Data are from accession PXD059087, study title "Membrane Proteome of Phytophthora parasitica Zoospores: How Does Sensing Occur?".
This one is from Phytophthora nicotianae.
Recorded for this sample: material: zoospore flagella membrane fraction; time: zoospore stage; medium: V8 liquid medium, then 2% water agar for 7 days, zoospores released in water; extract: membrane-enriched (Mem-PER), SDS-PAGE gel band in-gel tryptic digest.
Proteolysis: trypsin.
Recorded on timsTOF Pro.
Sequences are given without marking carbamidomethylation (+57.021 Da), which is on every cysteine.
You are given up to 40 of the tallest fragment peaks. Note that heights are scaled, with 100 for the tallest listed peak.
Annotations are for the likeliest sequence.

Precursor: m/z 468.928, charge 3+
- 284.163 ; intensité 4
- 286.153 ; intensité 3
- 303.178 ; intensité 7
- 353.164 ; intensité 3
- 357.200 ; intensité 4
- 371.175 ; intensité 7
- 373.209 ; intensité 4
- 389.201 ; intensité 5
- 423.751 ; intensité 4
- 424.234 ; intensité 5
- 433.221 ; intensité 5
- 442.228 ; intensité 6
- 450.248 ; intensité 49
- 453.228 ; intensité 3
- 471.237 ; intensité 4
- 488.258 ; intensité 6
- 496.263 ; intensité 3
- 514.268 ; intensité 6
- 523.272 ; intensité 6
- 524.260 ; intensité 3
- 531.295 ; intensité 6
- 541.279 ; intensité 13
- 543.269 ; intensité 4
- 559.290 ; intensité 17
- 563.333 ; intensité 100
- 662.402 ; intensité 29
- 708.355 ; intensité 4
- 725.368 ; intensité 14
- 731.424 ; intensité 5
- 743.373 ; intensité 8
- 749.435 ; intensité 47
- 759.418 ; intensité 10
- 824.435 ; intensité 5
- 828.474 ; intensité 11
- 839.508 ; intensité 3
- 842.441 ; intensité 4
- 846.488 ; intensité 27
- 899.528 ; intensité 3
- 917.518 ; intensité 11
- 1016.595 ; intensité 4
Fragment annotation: 303.178 y_2, 450.248 y_3, 563.333 y_4, 662.402 y_5, 749.435 y_6, 846.488 y_7, 423.751 y_7(2+), 917.518 y_8, 1016.595 y_9, 488.258 b_4, 559.290 b_5, 743.373 b_7, 842.441 b_8, 286.153 y_2-NH3, 433.221 y_3-NH3, 731.424 y_6-H2O, 828.474 y_7-H2O, 371.175 b_3-H2O, 541.279 b_5-H2O, 725.368 b_7-H2O, 824.435 b_8-H2O, 531.295 a_5, 284.163 internal-PSV, 373.209 internal-TTVA
What it could be:
1. WTTVAPSVLFQR	0.99
Formula: C66H101N17O17
Calculated mass: 1403.7561 Da
Bonds covered: 8 of 11
Measured neutral mass: 1403.762 Da
Order not fixed by the main ion series: W1-T3, Q11-R12